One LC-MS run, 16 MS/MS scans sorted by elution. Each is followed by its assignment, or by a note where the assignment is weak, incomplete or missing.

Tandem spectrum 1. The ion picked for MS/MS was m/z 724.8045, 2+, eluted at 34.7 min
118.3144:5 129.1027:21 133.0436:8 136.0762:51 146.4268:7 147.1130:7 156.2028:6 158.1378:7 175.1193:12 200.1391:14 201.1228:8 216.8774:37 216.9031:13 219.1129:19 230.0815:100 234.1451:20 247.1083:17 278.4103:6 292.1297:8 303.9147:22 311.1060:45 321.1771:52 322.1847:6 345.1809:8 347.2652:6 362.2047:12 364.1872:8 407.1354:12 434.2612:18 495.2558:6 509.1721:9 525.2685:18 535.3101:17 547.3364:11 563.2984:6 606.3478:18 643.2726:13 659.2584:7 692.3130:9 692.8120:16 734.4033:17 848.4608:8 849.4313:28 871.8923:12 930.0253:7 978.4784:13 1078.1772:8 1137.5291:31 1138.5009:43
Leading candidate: YM[Oxidation]C[Carbamidomethyl]EN[Deamidated]QATISSK (98%)
Assignments: 129.1027 -> y1-H2O, 133.0436 -> imm(C(cam)), 136.0762 -> imm(Y), 147.1130 -> y1, 234.1451 -> y2, 247.1083 -> b2-CH4SO, 311.1060 -> b2, 321.1771 -> y3, 407.1354 -> b3-CH4SO, 434.2612 -> y4, 535.3101 -> y5, 606.3478 -> y6, 643.2726 -> y11 2+, 734.4033 -> y7, 849.4313 -> y8, 978.4784 -> y9, 1138.5009 -> y10

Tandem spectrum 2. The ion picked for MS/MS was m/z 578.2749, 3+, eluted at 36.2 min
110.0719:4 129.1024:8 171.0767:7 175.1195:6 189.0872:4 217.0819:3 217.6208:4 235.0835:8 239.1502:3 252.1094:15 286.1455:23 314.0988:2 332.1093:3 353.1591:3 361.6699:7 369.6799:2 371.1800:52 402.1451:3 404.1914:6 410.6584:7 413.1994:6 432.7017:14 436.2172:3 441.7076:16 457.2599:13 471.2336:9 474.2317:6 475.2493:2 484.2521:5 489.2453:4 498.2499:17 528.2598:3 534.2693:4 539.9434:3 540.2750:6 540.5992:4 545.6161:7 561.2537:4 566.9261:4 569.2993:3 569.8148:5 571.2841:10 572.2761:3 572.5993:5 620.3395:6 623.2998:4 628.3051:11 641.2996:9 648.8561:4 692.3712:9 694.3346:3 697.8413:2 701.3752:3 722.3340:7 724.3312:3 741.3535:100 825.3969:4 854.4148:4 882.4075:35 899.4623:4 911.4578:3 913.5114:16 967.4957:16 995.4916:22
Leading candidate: NHSGS[Phospho]RTPPVALSSSR (60%); else NHSGSRT[Phospho]PPVALSSSR (30%)
The peaks do not settle the modification site.
Assignments, taking the likeliest candidate: 110.0719 -> imm(H), 175.1195 -> y1, 235.0835 -> b2-NH3, 252.1094 -> b2, 361.6699 -> b7-H3PO4 2+, 402.1451 -> b7-NH3 2+, 410.6584 -> b7 2+, 436.2172 -> y4, 457.2599 -> y9 2+, 545.6161 -> precursor-H3PO4 3+, 572.2761 -> precursor-H2O 3+, 572.5993 -> precursor-NH3 3+, 620.3395 -> y6, 648.8561 -> y13-H3PO4 2+, 692.3712 -> y14-H3PO4 2+, 697.8413 -> y13 2+, 722.3340 -> b7-H3PO4, 741.3535 -> y14 2+, 913.5114 -> y9

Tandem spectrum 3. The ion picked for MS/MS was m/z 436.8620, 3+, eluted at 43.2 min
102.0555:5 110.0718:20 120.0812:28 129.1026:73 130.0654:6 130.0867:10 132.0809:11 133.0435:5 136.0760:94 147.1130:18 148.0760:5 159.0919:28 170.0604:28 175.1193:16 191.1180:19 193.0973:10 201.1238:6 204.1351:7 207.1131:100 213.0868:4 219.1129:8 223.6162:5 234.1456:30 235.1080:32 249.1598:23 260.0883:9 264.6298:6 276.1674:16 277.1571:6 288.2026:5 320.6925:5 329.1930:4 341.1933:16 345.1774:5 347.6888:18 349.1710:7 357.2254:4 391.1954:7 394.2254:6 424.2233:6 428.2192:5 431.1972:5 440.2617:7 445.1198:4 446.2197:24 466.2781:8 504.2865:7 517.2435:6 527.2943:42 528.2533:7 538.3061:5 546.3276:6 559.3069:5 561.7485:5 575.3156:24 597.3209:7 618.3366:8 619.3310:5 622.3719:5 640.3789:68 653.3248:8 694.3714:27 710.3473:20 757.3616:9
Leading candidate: WC[Carbamidomethyl]DC[Carbamidomethyl]KLPN[Deamidated]SK (90%)
Assignments: 129.1026 -> y1-H2O, 130.0867 -> y1-NH3, 133.0435 -> imm(C(cam)), 147.1130 -> y1, 159.0919 -> imm(W), 223.6162 -> y4 2+, 234.1456 -> y2, 349.1710 -> y3, 424.2233 -> y7 2+, 428.2192 -> y4-H2O, 446.2197 -> y4, 559.3069 -> y5, 561.7485 -> y9 2+

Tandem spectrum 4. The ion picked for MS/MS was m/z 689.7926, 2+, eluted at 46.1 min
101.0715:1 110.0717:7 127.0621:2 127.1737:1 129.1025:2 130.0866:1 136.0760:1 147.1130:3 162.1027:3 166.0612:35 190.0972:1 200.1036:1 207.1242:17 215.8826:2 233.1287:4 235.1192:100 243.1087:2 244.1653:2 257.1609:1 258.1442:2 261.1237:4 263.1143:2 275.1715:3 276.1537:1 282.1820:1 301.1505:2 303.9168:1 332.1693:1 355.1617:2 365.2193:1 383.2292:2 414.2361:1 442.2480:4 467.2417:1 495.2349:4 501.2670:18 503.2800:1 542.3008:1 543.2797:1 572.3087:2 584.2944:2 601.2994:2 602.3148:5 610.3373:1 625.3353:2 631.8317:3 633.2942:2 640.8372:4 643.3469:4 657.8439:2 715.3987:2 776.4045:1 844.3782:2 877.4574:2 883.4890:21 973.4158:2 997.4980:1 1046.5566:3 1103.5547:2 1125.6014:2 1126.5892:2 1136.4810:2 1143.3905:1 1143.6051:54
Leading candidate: [Carbamyl]-AQYEEMANHSR (30%)
Assignments: 101.0715 -> imm(Q), 110.0717 -> imm(H), 136.0760 -> imm(Y), 243.1087 -> b2, 584.2944 -> y5, 844.3782 -> y7, 973.4158 -> y8, 1136.4810 -> y9

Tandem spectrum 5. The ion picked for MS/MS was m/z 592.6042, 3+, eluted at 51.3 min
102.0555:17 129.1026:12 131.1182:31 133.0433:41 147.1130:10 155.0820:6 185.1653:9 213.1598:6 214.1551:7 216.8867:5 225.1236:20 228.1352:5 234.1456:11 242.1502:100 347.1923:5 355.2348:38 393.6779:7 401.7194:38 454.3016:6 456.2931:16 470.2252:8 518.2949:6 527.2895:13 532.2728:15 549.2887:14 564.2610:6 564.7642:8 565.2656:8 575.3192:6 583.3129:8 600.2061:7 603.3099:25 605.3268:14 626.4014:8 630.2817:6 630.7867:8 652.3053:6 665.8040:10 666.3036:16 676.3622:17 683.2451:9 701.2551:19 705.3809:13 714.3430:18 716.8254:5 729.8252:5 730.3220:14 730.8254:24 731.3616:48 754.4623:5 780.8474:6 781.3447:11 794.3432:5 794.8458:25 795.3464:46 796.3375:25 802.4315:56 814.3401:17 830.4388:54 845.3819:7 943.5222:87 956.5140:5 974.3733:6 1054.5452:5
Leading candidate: DAM[Oxidation]HETLC[Carbamidomethyl]PGVTDVSK (98%)
Termini: one end was not made by the enzyme
Assignments: 102.0555 -> imm(E), 129.1026 -> y1-H2O, 133.0433 -> imm(C(cam)), 147.1130 -> y1, 234.1456 -> y2, 401.7194 -> y8 2+, 470.2252 -> PGVTD internal, 549.2887 -> y5, 600.2061 -> b5, 683.2451 -> b6-H2O, 701.2551 -> b6, 705.3809 -> y7, 796.3375 -> b7-H2O, 802.4315 -> y8, 814.3401 -> b7, 974.3733 -> b8

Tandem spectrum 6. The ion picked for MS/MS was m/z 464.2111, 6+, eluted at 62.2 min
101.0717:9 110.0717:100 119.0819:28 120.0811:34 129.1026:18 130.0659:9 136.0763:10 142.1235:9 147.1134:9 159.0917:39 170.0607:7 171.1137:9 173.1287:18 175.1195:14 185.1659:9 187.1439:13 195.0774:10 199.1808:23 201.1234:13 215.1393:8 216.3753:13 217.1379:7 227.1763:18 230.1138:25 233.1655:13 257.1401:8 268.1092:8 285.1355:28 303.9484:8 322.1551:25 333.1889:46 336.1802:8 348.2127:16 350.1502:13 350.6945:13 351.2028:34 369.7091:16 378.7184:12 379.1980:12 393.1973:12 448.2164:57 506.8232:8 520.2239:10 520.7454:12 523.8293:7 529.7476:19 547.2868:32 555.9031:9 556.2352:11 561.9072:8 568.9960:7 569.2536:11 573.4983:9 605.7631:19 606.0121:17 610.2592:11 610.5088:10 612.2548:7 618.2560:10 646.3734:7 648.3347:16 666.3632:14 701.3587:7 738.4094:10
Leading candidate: LTQFHFHWGNSN[Deamidated]DHGSEHTVDGTR (30%); else LTQFHFHWGNSNDHGSEHTVDGTR via the M+1 peak (25%); else LTQFHFHWGN[Deamidated]SNDHGSEHTVDGTR (25%)
Assignments, taking the likeliest candidate: 101.0717 -> imm(Q), 110.0717 -> imm(H), 120.0811 -> imm(F), 159.0917 -> imm(W), 175.1195 -> y1, 187.1439 -> a2, 215.1393 -> b2, 333.1889 -> y3, 393.1973 -> y7 2+, 448.2164 -> y4, 520.7454 -> y10-H2O 2+, 529.7476 -> y10 2+, 547.2868 -> y5, 561.9072 -> y16 3+, 648.3347 -> y6

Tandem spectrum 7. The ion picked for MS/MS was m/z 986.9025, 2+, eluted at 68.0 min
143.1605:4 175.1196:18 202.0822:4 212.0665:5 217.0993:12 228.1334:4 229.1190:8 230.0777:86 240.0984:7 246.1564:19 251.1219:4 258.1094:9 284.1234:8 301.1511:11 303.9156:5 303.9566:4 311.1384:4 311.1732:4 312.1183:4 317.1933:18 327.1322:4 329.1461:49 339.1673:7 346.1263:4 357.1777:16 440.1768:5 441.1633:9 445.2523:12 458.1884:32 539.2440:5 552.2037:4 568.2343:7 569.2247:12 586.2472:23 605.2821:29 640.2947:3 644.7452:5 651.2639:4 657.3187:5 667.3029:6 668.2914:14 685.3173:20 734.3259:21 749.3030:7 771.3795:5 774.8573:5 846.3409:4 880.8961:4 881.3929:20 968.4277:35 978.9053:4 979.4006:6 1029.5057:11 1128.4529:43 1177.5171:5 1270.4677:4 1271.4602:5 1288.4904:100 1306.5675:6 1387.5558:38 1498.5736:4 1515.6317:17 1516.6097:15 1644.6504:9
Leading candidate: NN[Deamidated]VEQVC[Carbamidomethyl]C[Carbamidomethyl]SFEC[Carbamidomethyl]QAAR (75%); else N[Deamidated]NVEQVC[Carbamidomethyl]C[Carbamidomethyl]SFEC[Carbamidomethyl]QAAR (25%)
The peaks do not settle the modification site.
Assignments, taking the likeliest candidate: 175.1196 -> y1, 202.0822 -> a2, 212.0665 -> b2-H2O, 228.1334 -> QV internal, 229.1190 -> VE internal, 230.0777 -> b2, 240.0984 -> EQ-H2O internal, 246.1564 -> y2, 258.1094 -> EQ internal, 301.1511 -> a3, 311.1384 -> b3-H2O, 312.1183 -> b3-NH3, 317.1933 -> y3, 329.1461 -> b3, 339.1673 -> VEQ-H2O internal, 357.1777 -> VEQ internal, 440.1768 -> b4-H2O, 441.1633 -> b4-NH3, 445.2523 -> y4, 458.1884 -> b4, 568.2343 -> b5-H2O, 569.2247 -> b5-NH3, 586.2472 -> b5, 605.2821 -> y5, 644.7452 -> y10 2+, 657.3187 -> a6, 667.3029 -> b6-H2O, 668.2914 -> b6-NH3, 685.3173 -> b6, 734.3259 -> y6, 749.3030 -> y12-H2O 2+, 881.3929 -> y7, 968.4277 -> y8, 1128.4529 -> y9, 1270.4677 -> y10-H2O, 1271.4602 -> y10-NH3, 1288.4904 -> y10, 1387.5558 -> y11, 1644.6504 -> y13

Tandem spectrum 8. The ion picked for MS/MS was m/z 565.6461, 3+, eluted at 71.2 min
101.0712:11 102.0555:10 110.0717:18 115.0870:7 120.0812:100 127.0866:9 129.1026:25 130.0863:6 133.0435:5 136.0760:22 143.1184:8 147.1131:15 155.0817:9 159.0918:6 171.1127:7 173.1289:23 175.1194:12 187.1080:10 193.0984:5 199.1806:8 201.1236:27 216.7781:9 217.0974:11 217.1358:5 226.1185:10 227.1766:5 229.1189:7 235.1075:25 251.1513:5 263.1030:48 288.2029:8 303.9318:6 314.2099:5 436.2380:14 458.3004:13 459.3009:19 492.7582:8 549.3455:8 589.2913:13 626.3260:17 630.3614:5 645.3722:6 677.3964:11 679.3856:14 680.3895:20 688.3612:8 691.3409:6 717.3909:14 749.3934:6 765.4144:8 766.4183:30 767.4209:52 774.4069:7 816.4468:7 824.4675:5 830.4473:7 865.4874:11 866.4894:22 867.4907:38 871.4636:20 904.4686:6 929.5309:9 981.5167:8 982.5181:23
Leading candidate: PPQIIQFPEDQKVR (75%)
Assignments: 101.0712 -> imm(Q), 102.0555 -> imm(E), 120.0812 -> imm(F), 175.1194 -> y1, 436.2380 -> y7 2+, 549.3455 -> b5, 645.3722 -> y5, 677.3964 -> b6, 774.4069 -> y6, 824.4675 -> b7, 871.4636 -> y7

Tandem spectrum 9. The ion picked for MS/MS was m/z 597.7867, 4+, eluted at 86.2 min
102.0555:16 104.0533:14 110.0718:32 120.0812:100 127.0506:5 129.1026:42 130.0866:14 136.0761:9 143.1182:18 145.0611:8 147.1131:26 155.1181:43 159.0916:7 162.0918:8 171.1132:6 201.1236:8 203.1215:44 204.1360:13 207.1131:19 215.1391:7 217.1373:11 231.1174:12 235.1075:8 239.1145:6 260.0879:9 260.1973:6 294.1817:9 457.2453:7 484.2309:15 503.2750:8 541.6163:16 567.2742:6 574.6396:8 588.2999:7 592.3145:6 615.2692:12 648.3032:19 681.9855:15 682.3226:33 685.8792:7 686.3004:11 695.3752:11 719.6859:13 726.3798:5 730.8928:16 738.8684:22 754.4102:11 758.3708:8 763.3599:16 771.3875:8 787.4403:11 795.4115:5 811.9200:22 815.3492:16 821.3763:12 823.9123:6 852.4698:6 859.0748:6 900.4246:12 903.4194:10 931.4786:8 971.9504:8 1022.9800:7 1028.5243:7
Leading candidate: VMITHC[Carbamidomethyl]NLNEFKEWQYFK via the M+1 peak (80%); else VMITHC[Carbamidomethyl]NLN[Deamidated]EFKEWQYFK (10%); else VMITHC[Carbamidomethyl]N[Deamidated]LNEFKEWQYFK (10%)
Either deamidation, or the instrument picked a heavier isotope.
Assignments, taking the likeliest candidate: 102.0555 -> imm(E), 104.0533 -> imm(M), 110.0718 -> imm(H), 120.0812 -> imm(F), 129.1026 -> y1-H2O, 130.0866 -> y1-NH3, 136.0761 -> imm(Y), 147.1131 -> y1, 159.0916 -> imm(W), 203.1215 -> a2, 215.1391 -> IT internal, 231.1174 -> b2, 239.1145 -> TH internal, 294.1817 -> y2, 457.2453 -> y3, 588.2999 -> y8 2+, 648.3032 -> y14 3+, 681.9855 -> y15 3+, 682.3226 -> y15 3+ iso1, 719.6859 -> y16 3+, 763.3599 -> y17 3+, 771.3875 -> y5, 900.4246 -> y6, 903.4194 -> y13 2+, 971.9504 -> y14 2+, 1028.5243 -> y7

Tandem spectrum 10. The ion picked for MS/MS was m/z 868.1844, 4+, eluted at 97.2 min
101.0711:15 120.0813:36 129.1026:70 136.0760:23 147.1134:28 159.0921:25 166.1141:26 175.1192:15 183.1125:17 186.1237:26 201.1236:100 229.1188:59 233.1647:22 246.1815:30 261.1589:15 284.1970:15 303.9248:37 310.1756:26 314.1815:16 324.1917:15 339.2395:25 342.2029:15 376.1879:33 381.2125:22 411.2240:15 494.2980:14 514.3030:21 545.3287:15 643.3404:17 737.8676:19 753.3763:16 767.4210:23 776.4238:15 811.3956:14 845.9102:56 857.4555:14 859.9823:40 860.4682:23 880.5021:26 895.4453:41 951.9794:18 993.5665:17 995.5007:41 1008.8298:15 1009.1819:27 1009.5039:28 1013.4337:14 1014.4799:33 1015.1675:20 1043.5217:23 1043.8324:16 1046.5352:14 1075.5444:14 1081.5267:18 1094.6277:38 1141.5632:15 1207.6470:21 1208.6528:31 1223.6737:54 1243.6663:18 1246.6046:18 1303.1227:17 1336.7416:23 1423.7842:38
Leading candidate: EVLSPLKPASSY[Phospho]QSLVWSDHSQELYSPTLK (25%); else EVLS[Phospho]PLKPASSYQSLVWSDHSQELYSPTLK (20%); else EVLSPLKPASS[Phospho]YQSLVWSDHSQELYSPTLK (20%); else EVLSPLKPAS[Phospho]SYQSLVWSDHSQELYSPTLK (20%)
The peaks do not settle the modification site.
Assignments, taking the likeliest candidate: 101.0711 -> imm(Q), 129.1026 -> y1-H2O, 136.0760 -> imm(Y), 147.1134 -> y1, 159.0921 -> imm(W), 201.1236 -> a2, 229.1188 -> b2, 324.1917 -> b3-H2O, 339.2395 -> PLK internal, 342.2029 -> b3, 411.2240 -> b4-H2O, 545.3287 -> y5, 845.9102 -> y14 2+, 895.4453 -> y15 2+, 951.9794 -> y16 2+, 995.5007 -> y17 2+

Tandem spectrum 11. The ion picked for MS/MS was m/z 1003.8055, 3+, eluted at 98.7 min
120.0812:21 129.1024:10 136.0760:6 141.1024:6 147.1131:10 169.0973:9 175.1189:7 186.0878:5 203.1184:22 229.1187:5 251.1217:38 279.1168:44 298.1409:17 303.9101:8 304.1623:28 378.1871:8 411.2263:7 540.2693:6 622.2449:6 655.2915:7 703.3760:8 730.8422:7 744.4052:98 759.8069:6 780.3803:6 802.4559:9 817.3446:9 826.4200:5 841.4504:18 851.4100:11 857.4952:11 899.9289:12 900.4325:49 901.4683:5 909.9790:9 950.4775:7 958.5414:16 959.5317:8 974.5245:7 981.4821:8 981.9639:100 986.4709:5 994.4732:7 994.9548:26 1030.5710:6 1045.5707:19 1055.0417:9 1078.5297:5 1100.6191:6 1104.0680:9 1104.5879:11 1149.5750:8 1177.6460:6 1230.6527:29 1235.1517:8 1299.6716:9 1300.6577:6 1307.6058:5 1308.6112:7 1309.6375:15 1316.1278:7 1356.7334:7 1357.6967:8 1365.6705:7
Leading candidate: FMVEDYDSSSKNDFIGQSTIPWNSLK via the M+1 peak (90%)
Assignments: 120.0812 -> imm(F), 129.1024 -> y1-H2O, 136.0760 -> imm(Y), 147.1131 -> y1, 251.1217 -> a2, 279.1168 -> b2, 378.1871 -> b3, 744.4052 -> y6, 759.8069 -> b13 2+, 857.4952 -> y7, 958.5414 -> y8, 1045.5707 -> y9, 1055.0417 -> y19 2+, 1230.6527 -> y11, 1307.6058 -> y23-NH3 2+, 1316.1278 -> y23 2+, 1365.6705 -> y24 2+

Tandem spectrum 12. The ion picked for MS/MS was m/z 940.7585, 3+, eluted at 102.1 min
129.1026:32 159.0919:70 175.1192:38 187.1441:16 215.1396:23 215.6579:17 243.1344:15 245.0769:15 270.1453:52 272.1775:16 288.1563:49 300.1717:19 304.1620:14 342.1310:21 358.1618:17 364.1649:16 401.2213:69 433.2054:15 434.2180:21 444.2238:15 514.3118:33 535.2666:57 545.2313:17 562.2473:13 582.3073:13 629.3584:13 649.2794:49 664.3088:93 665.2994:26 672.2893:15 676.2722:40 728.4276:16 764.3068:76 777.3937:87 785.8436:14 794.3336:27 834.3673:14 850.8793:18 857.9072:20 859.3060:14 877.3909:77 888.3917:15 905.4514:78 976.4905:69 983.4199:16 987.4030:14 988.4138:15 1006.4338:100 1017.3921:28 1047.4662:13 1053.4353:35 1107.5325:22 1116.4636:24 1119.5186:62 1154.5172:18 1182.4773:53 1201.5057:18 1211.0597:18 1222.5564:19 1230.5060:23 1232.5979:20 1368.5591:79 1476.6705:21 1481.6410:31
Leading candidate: GRESDMPDEVNIDELLELDSEEER via the M+1 peak (99%)
Assignments: 175.1192 -> y1, 304.1620 -> y2, 342.1310 -> PDE internal, 358.1618 -> IDE internal, 433.2054 -> y3, 545.2313 -> b5, 562.2473 -> y4, 649.2794 -> y5, 676.2722 -> b6, 764.3068 -> y6, 794.3336 -> b14 2+, 850.8793 -> b15 2+, 877.3909 -> y7, 988.4138 -> y8-H2O, 1006.4338 -> y8, 1017.3921 -> b9, 1116.4636 -> b10, 1119.5186 -> y9, 1230.5060 -> b11, 1232.5979 -> y10, 1476.6705 -> y12

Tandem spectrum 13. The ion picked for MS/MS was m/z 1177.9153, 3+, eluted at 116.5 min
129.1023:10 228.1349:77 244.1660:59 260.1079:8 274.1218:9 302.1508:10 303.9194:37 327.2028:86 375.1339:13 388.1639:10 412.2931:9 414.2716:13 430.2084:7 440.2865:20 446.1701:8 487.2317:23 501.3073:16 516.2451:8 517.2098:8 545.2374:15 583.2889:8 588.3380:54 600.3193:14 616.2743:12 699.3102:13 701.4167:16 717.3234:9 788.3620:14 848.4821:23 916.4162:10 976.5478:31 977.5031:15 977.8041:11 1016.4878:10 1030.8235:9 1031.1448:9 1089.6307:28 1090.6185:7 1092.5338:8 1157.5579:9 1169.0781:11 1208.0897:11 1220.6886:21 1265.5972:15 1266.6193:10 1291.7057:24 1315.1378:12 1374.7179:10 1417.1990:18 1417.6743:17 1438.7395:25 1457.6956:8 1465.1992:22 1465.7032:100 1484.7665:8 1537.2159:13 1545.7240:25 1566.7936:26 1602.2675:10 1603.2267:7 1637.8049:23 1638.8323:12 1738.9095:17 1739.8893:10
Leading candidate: LNVIC[Carbamidomethyl]PGFVDTPILESIEKEEN[Deamidated]MGQYIEYK via the M+2 peak (60%); else LNVIC[Carbamidomethyl]PGFVDTPILESIEKEENMGQ[Deamidated]YIEYK via the M+2 peak (10%)
Assignments, taking the likeliest candidate: 129.1023 -> y1-H2O, 228.1349 -> b2, 302.1508 -> PGF internal, 327.2028 -> b3, 412.2931 -> a4, 440.2865 -> b4, 487.2317 -> NVIC[Carbamidomethyl] internal, 516.2451 -> y8 2+, 583.2889 -> b5-NH3, 600.3193 -> b5, 1157.5579 -> y19 2+, 1208.0897 -> y20 2+, 1265.5972 -> y21 2+, 1315.1378 -> y22 2+, 1417.1990 -> y24 2+, 1465.7032 -> y25 2+, 1537.2159 -> y26-NH3 2+, 1545.7240 -> y26 2+, 1602.2675 -> y27 2+

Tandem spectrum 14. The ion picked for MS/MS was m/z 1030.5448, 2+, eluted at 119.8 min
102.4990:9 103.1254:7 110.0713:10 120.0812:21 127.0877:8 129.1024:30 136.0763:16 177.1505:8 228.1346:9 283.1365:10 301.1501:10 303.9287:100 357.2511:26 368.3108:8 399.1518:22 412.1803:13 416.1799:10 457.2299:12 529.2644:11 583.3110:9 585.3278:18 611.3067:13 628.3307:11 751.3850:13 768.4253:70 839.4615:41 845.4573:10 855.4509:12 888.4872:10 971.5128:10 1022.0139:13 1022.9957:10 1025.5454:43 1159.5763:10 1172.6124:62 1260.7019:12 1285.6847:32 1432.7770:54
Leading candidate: K[Carbamyl]EDLVFIFWAPENAPLK (80%); else [Carbamyl]-KEDLVFIFWAPENAPLK (10%)
The peaks do not settle the modification site.
Assignments, taking the likeliest candidate: 120.0812 -> imm(F), 129.1024 -> y1-H2O, 283.1365 -> b2-H2O, 301.1501 -> b2, 357.2511 -> y3, 399.1518 -> b3-NH3, 412.1803 -> APEN internal, 416.1799 -> b3, 457.2299 -> EDLV internal, 529.2644 -> b4, 628.3307 -> b5, 768.4253 -> y7, 839.4615 -> y8, 888.4872 -> b7, 1025.5454 -> y9, 1172.6124 -> y10, 1285.6847 -> y11, 1432.7770 -> y12

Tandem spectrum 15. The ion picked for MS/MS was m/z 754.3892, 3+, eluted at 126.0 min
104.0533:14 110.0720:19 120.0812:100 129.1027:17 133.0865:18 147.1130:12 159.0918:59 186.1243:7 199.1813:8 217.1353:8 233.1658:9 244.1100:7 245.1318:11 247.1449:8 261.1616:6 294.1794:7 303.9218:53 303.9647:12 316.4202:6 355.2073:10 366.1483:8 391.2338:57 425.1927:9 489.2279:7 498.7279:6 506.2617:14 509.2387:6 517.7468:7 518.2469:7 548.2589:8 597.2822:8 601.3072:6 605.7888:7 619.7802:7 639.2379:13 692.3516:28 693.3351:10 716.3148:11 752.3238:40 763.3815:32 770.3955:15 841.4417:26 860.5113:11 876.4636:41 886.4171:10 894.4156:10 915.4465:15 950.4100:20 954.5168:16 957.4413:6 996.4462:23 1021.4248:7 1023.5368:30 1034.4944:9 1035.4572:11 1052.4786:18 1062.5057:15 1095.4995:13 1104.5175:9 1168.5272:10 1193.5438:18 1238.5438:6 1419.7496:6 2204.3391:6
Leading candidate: DSNKLVEEFMLLANMAVAHK via the M+1 peak (90%)
Assignments: 104.0533 -> imm(M), 110.0720 -> imm(H), 120.0812 -> imm(F), 129.1027 -> y1-H2O, 147.1130 -> y1, 355.2073 -> y3, 597.2822 -> b10 2+, 770.3955 -> y7, 841.4417 -> y8, 915.4465 -> b8, 954.5168 -> y9, 1062.5057 -> b9, 1193.5438 -> b10

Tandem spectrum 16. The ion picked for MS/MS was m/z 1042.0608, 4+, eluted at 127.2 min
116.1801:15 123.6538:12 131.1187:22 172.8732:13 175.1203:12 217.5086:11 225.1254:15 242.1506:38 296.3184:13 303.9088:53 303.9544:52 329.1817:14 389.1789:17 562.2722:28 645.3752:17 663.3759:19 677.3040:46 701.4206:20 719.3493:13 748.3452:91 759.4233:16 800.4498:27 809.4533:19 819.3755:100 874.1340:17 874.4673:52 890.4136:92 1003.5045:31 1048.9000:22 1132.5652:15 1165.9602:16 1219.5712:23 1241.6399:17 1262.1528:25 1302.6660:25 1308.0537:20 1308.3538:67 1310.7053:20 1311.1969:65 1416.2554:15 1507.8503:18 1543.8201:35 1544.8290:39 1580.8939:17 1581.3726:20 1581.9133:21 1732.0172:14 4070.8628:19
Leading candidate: LQSLNLTGNRLDAFPPELFRPGALPLLSELAAADNC[Carbamidomethyl]LR via the M+2 peak (90%)
Assignments: 175.1203 -> y1, 225.1254 -> b2-NH3, 242.1506 -> b2, 329.1817 -> b3, 562.2722 -> y4, 677.3040 -> y5, 748.3452 -> y6, 809.4533 -> b8-H2O, 819.3755 -> y7, 874.1340 -> y24 3+, 874.4673 -> b24 3+, 890.4136 -> y8, 1003.5045 -> y9, 1219.5712 -> y11, 1262.1528 -> y23 2+, 1310.7053 -> y24 2+, 1311.1969 -> b24 2+, 1416.2554 -> b26 2+, 1507.8503 -> b28-NH3 2+, 1543.8201 -> b14, 1544.8290 -> b14 iso1

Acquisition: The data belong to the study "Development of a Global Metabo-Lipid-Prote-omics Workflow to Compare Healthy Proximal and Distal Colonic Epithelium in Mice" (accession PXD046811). The sample under study is from Mus musculus. The sample: genotype: wild type; health: healthy. Peptides were produced with trypsin as the protease. Instrument: Q Exactive HF-X (fragmentation by HCD).